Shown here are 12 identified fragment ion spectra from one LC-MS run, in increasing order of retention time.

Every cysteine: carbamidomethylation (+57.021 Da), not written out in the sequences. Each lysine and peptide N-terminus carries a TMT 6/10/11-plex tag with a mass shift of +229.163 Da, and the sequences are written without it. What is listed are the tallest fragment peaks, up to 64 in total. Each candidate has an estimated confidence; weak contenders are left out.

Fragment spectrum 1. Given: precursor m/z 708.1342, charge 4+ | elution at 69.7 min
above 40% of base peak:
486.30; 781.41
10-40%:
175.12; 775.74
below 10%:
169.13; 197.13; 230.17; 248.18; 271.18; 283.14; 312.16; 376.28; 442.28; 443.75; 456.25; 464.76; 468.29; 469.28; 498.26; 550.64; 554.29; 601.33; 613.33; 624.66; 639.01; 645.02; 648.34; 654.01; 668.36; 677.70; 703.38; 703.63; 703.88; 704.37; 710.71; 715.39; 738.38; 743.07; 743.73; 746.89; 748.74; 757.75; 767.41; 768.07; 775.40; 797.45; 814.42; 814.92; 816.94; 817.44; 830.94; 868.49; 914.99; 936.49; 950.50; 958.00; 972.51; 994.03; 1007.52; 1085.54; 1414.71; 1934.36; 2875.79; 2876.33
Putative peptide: AREEGRAPEQRPAPNAAPVDPTLR selected as M+2
Match probability: 0.90
Alternatives: nothing close
Annotation: 486.30 (y4); 781.41 (b20^3); 175.12 (y1); 797.45 (y7); 312.16 (internal-PVD); 703.63 (precursor-NH3^4+i); 613.33 (b9^2); 677.70 (b17^3); 464.76 (b6^2); 703.88 (precursor-NH3^4+2i); 468.29 (y4-H2O); 703.38 (precursor-NH3^4); 469.28 (y4-NH3); 743.07 (b19^3); 936.49 (b15-NH3^2); 1007.52 (b17-NH3^2); 914.99 (y17^2); 715.39 (b4); 830.94 (b13-NH3^2); 271.18 (y2-NH3); 746.89 (b11-NH3^2); 197.13 (internal-PV); 654.01 (b16^3); 230.17 (tag ion); 456.25 (b6-NH3^2); 283.14 (internal-APN); 950.50 (y18^2); 169.13 (internal-PV-CO); 601.33 (y5); 868.49 (y8)

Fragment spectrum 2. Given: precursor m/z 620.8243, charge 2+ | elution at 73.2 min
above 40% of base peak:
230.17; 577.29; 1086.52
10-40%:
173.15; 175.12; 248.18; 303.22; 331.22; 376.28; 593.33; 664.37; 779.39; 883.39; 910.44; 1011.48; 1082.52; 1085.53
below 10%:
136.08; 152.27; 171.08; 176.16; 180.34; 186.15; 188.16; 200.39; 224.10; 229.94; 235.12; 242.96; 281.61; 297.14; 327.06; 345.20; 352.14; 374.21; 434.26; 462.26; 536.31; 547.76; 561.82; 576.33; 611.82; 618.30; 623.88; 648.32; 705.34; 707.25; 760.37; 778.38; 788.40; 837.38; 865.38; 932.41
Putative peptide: TMDAGCK
Match probability: 0.99
Alternatives: nothing close
Annotation: 230.17 (tag ion); 577.29 (b3); 664.37 (y4); 376.28 (y1); 593.33 (y3); 331.22 (b1); 779.39 (y5); 910.44 (y6); 303.22 (a1); 648.32 (b4); 536.31 (y2); 837.38 (a6); 705.34 (b5); 611.82 (precursor-H2O^2); 865.38 (b6); 462.26 (b2); 434.26 (a2)

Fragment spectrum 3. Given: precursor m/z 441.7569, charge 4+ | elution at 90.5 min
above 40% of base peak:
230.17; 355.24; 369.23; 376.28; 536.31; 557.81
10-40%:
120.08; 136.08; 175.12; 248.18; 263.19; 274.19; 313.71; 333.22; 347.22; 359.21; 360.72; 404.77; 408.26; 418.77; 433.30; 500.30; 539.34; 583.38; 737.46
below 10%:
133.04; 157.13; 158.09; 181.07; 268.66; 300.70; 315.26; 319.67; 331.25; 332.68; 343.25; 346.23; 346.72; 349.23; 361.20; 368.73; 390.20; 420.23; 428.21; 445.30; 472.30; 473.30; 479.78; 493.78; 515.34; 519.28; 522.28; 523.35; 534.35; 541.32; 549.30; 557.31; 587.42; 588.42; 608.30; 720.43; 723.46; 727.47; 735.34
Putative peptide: RLTHVYDLCK selected as M+1
Match probability: 0.98
Alternatives: nothing close
Annotation: 376.28 (y1); 557.81 (b7^2); 230.17 (tag ion); 369.23 (b4^2); 536.31 (y2); 418.77 (b5^2); 136.08 (Imm-Y); 500.30 (b6^2); 737.46 (b4); 583.38 (b3-NH3); 360.72 (b4-NH3^2); 133.04 (Imm-C(cam)); 519.28 (y2-NH3); 268.66 (y2^2); 549.30 (b7-NH3^2); 720.43 (b4-NH3); 300.70 (b3^2)

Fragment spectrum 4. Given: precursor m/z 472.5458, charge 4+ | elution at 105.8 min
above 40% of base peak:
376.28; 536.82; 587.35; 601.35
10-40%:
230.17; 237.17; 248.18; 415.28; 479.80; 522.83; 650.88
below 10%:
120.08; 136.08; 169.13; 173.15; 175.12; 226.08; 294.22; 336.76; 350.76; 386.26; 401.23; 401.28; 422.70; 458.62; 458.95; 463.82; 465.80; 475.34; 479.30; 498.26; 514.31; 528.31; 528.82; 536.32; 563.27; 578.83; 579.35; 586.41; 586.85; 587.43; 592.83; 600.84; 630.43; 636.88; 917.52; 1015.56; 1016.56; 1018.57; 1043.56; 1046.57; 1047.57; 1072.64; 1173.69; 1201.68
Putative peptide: KLEENEVIPK selected as M+1
Match probability: 0.99
Alternatives: nothing close
Annotation: 601.35 (b6^2); 536.82 (b5^2); 376.28 (y1); 230.17 (tag ion); 479.80 (b4^2); 237.17 (y2^2); 650.88 (b7^2); 415.28 (b3^2); 294.22 (b1^2); 350.76 (b2^2); 1201.68 (b6); 587.43 (b1); 586.41 (y3); 592.83 (b6-NH3^2); 1072.64 (b5); 1173.69 (a6); 528.31 (b5-NH3^2)

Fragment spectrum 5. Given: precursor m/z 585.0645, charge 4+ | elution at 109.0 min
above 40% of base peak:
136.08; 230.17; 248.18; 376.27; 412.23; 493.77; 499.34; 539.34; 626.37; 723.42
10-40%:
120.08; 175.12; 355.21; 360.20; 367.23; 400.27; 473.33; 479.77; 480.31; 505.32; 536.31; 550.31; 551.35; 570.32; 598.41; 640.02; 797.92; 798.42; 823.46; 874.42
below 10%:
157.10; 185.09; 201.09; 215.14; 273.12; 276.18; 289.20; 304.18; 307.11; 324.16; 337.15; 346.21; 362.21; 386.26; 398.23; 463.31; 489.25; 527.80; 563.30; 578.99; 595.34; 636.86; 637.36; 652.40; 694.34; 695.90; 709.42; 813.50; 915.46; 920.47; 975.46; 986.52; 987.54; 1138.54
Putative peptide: HLATGNYLAAEENPSYK selected as M+1
Match probability: 0.99
Alternatives: nothing close
Annotation: 376.27 (y1); 230.17 (tag ion); 136.08 (Imm-Y); 412.23 (b6^2); 493.77 (b7^2); 723.42 (y4); 539.34 (y2); 626.37 (y3); 823.46 (b6); 367.23 (b1); 551.35 (b3); 550.31 (b8^2); 355.21 (b5^2); 480.31 (b2); 986.52 (b7); 185.09 (internal-PS); 362.21 (y4^2); 201.09 (internal-AE); 709.42 (b5); 157.10 (internal-PS-CO); 276.18 (b3^2); 273.12 (internal-TGN); 652.40 (b4); 346.21 (b5-H2O^2)

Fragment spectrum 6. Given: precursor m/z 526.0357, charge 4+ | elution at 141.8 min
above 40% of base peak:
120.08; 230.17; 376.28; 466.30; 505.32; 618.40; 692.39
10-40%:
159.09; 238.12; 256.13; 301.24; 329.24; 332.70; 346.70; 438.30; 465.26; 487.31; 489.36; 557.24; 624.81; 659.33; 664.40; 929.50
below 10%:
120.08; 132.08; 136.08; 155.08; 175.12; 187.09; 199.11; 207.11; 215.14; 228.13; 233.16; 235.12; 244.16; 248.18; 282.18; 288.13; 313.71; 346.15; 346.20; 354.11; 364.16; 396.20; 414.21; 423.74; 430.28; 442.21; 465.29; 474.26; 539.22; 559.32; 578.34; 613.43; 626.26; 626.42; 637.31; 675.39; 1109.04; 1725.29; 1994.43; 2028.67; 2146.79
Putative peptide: VHPEPGTWDSFLEK selected as M+1
Match probability: 0.99
Alternatives: nothing close
Annotation: 505.32 (y2); 692.39 (b4); 466.30 (b2); 376.28 (y1); 120.08 (Imm-F); 618.40 (y3); 230.17 (tag ion); 329.24 (b1); 159.09 (Imm-W); 465.26 (b7-H2O^2); 346.70 (b4^2); 557.24 (internal-PGTWD); 487.31 (y2-H2O); 664.40 (a4); 238.12 (internal-PGT-H2O); 256.13 (internal-PGT); 438.30 (a2); 301.24 (a1); 929.50 (b7-H2O); 624.81 (b9^2); 659.33 (b10-H2O^2); 364.16 (internal-HPE); 474.26 (b7^2); 244.16 (y2-H2O^2); 423.74 (b6^2); 442.21 (internal-PGTW); 155.08 (internal-PG); 346.15 (internal-HPE-H2O); 235.12 (internal-HP); 288.13 (internal-TW); 282.18 (b3^2)

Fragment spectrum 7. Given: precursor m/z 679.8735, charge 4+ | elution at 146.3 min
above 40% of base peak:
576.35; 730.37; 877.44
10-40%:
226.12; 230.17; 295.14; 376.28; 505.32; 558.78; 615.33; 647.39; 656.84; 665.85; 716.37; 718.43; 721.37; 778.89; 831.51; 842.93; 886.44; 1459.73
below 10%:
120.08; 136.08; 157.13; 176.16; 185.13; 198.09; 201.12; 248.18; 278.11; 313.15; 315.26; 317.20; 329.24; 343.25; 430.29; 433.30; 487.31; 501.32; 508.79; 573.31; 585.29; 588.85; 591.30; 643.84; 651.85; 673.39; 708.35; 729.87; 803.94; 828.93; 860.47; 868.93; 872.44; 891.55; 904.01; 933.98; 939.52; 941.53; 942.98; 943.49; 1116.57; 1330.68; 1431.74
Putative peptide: VWSRNEDITEPQSILAAAEK selected as M+1
Match probability: 0.99
Alternatives: nothing close
Annotation: 730.37 (b10^2); 877.44 (b13-H2O^2); 576.35 (y3); 376.28 (y1); 647.39 (y4); 505.32 (y2); 558.78 (b7^2); 718.43 (y5); 230.17 (tag ion); 295.14 (internal-PQS-H2O); 886.44 (b13^2); 842.93 (b12^2); 665.85 (b9^2); 1459.73 (b10); 226.12 (internal-PQ); 615.33 (b8^2); 721.37 (b10-H2O^2); 831.51 (y6); 656.84 (b9-H2O^2); 778.89 (b11^2); 313.15 (internal-PQS); 329.24 (b1); 1116.57 (b7); 185.13 (internal-LA); 933.98 (b14-H2O^2); 487.31 (y2-H2O); 201.12 (internal-SI); 1431.74 (a10); 943.49 (b14^2+i); 157.13 (internal-LA-CO); 1330.68 (b9); 942.98 (b14^2)

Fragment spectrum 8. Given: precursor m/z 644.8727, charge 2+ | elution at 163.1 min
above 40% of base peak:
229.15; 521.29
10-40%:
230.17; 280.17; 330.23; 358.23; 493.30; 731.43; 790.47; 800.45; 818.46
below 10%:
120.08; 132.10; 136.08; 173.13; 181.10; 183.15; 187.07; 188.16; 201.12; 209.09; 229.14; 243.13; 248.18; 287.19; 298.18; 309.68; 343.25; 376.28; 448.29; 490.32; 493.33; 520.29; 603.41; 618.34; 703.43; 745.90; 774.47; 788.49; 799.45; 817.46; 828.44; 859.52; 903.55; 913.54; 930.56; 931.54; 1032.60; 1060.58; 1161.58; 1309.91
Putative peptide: GAYPLSIEPI
Match probability: 0.99
Alternatives: nothing close
Annotation: 229.15 (y2); 521.29 (b3); 800.45 (b6-H2O); 818.46 (b6); 358.23 (b2); 731.43 (b5); 493.30 (a3); 230.17 (tag ion); 790.47 (a6); 280.17 (internal-PLS-H2O); 330.23 (a2); 1060.58 (b8); 703.43 (a5); 618.34 (b4); 132.10 (y1); 931.54 (b7); 173.13 (internal-LS-CO); 298.18 (internal-PLS); 287.19 (b1); 903.55 (a7); 1032.60 (a8); 201.12 (internal-LS); 913.54 (b7-H2O); 136.08 (Imm-Y); 243.13 (internal-IE)

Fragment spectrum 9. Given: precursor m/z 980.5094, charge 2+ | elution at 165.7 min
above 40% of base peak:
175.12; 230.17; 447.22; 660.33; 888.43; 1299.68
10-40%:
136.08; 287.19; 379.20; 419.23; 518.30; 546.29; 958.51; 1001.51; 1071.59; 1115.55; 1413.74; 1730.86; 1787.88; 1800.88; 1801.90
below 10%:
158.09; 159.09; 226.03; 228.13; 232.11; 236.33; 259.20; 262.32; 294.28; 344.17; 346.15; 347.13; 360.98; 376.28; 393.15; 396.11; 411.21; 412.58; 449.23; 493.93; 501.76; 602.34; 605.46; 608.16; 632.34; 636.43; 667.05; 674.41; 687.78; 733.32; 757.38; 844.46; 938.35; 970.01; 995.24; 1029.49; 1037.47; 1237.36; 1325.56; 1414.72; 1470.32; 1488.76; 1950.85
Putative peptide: GCVNPMINIEQLWR selected as M+1
Match probability: 0.99
Alternatives: nothing close
Annotation: 660.33 (b4); 447.22 (b2); 230.17 (tag ion); 1299.68 (y10); 175.12 (y1); 888.43 (b6); 419.23 (a2); 518.30 (a3); 1115.55 (b8); 546.29 (b3); 287.19 (b1); 958.51 (y7); 1413.74 (y11); 1071.59 (y8); 1001.51 (b7); 757.38 (b5); 844.46 (y6); 602.34 (y4); 159.09 (Imm-W); 259.20 (a1); 344.17 (y2-NH3); 228.13 (internal-IN); 632.34 (a4); 158.09 (y1-NH3)

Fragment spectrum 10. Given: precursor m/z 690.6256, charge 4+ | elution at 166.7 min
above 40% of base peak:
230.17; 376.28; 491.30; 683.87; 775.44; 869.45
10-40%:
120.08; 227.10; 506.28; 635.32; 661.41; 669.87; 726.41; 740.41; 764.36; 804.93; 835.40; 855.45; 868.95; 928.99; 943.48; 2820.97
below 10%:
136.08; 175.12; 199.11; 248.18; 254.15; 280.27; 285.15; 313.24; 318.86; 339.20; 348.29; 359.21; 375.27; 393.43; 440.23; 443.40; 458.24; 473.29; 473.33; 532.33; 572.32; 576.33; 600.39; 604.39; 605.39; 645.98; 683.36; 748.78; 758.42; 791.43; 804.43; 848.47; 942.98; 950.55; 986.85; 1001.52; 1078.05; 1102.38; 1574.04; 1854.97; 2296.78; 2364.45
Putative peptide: EFEEASSKLEEFVNGLDK selected as M+1
Match probability: 0.99
Alternatives: nothing close
Annotation: 491.30 (y2); 376.28 (y1); 869.45 (b11^2); 230.17 (tag ion); 683.87 (b8^2); 764.36 (b4); 804.93 (b10^2); 661.41 (y4); 120.08 (Imm-F); 740.41 (b9^2); 635.32 (b3); 506.28 (b2); 943.48 (b12^2+i); 835.40 (b5); 758.42 (y5-NH3); 942.98 (b12^2); 359.21 (b1); 605.39 (y3+i); 604.39 (y3); 1078.05 (b15^2); 532.33 (internal-SSK); 285.15 (internal-NGL); 600.39 (internal-KLE); 473.29 (y2-H2O)

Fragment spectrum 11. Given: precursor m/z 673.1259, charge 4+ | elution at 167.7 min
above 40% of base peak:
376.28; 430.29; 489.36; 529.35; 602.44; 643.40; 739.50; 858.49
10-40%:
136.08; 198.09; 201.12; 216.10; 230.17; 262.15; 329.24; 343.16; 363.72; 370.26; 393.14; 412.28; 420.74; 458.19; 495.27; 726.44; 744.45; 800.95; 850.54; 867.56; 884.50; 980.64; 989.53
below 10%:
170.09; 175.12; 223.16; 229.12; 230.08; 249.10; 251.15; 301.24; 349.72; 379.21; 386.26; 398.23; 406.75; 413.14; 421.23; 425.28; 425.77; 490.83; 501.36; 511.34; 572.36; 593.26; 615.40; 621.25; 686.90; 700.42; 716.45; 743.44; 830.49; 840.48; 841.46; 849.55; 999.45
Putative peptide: VTVNTNMVDLNDYLQHILK selected as M+1
Match probability: 0.99
Alternatives: nothing close
Annotation: 489.36 (y2); 643.40 (b4); 739.50 (y4); 376.28 (y1); 858.49 (b6); 602.44 (y3); 529.35 (b3); 430.29 (b2); 744.45 (b5); 230.17 (tag ion); 867.56 (y5); 201.12 (internal-TV); 329.24 (b1); 458.19 (internal-DLND); 726.44 (b5-H2O); 800.95 (y11^2); 393.14 (internal-NDY); 216.10 (internal-NT); 989.53 (b7); 343.16 (internal-DLN); 370.26 (y4^2); 980.64 (y6); 198.09 (internal-NT-H2O); 136.08 (Imm-Y); 412.28 (b2-H2O); 301.24 (a1); 501.36 (a3); 230.08 (internal-ND); 686.90 (y9^2); 229.12 (internal-DL); 743.44 (y10^2); 511.34 (b3-H2O); 425.77 (y5-NH3^2); 379.21 (internal-LQH); 840.48 (b6-H2O); 830.49 (a6); 572.36 (y7^2); 490.83 (y6^2); 716.45 (a5); 223.16 (internal-HI-CO); 251.15 (internal-HI); 841.46 (b6-NH3); 615.40 (a4)

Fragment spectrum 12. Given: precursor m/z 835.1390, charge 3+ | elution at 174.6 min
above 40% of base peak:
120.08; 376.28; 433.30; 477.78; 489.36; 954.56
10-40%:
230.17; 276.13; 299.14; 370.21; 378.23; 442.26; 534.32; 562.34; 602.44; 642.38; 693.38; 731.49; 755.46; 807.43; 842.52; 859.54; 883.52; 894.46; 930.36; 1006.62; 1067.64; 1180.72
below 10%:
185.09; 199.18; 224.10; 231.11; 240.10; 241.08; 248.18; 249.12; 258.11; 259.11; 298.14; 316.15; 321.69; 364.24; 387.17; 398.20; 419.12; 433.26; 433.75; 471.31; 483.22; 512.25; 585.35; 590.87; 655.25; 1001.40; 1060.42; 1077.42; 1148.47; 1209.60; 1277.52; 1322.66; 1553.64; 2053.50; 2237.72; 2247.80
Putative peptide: LQNGLQALLISDLSNMEGK selected as M+1
Match probability: 0.99
Alternatives: nothing close
Annotation: 376.28 (y1); 954.56 (b7); 433.30 (y2); 230.17 (tag ion); 562.34 (y3); 642.38 (b4); 894.46 (y6); 755.46 (b5); 1067.64 (b8); 1180.72 (b9); 883.52 (b6); 807.43 (y5); 693.38 (y4); 370.21 (internal-GLQA); 1209.60 (y9); 316.15 (internal-ISD); 471.31 (b2); 585.35 (b3); 298.14 (internal-ISD-H2O)

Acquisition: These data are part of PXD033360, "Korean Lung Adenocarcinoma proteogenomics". The sample under study is from Homo sapiens. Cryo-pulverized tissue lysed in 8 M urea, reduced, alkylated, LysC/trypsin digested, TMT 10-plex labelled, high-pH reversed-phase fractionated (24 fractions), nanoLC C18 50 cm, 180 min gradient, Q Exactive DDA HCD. Sample conditions: material: lung tissue; clinical group: never-smoker lung adenocarcinoma without EGFR or ALK alteration; extract: tryptic peptides, high-pH reversed-phase fraction, global proteome; fraction: 12. The protease used was trypsin. The measurements used Q Exactive as the mass spectrometer and HCD for fragmentation.